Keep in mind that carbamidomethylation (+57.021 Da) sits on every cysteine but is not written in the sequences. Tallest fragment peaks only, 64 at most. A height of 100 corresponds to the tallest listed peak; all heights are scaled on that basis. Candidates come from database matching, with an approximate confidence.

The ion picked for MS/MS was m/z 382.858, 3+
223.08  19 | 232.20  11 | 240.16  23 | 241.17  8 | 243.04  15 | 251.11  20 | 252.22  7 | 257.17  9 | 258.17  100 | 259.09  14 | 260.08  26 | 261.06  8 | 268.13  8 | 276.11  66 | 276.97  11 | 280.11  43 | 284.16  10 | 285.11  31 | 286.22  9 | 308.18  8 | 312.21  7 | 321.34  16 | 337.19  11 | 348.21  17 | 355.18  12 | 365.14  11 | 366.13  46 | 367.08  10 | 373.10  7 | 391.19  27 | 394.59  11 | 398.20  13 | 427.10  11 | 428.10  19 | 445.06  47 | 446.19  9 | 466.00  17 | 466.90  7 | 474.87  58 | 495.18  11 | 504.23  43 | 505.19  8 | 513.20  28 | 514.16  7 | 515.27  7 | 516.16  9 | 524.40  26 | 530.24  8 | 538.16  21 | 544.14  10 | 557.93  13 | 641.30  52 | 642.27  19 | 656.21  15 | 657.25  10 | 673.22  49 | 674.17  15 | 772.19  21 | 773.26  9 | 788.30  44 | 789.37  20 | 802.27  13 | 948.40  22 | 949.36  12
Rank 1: VVCFHLDEK (confidence 0.99)
Formula: C51H79N13O15S
Calculated mass: 1145.5539 Da
Cleavages seen: 7 of 8
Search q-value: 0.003
Precursor neutral mass: 1145.552 Da
Residues the ladder does not order: E8-K9
Assigned peaks:
276.11 → y2
391.19 → y3
504.23 → y4
641.30 → y5
321.34 → y5^2
788.30 → y6
394.59 → y6^2
948.40 → y7
474.87 → y7^2
524.40 → y8^2
373.10 → y3-H2O
312.21 → y5-H2O^2
505.19 → y4 M+1
642.27 → y5 M+1
789.37 → y6 M+1
949.36 → y7 M+1

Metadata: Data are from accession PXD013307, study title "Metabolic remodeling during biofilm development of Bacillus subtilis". Sample species: Bacillus subtilis subsp. subtilis NCIB 3610 = ATCC 6051 = DSM 10. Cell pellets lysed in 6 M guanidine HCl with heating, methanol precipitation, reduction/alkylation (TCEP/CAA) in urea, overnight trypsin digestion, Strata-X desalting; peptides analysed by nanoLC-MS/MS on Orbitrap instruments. Experimental condition: strain: NCIB 3610; material: pellicle biofilm cells; time: 32 h. Cleaved with trypsin. The fragmentation method was HCD. Low-resolution MS/MS; allow 0.5 m/z on fragment masses.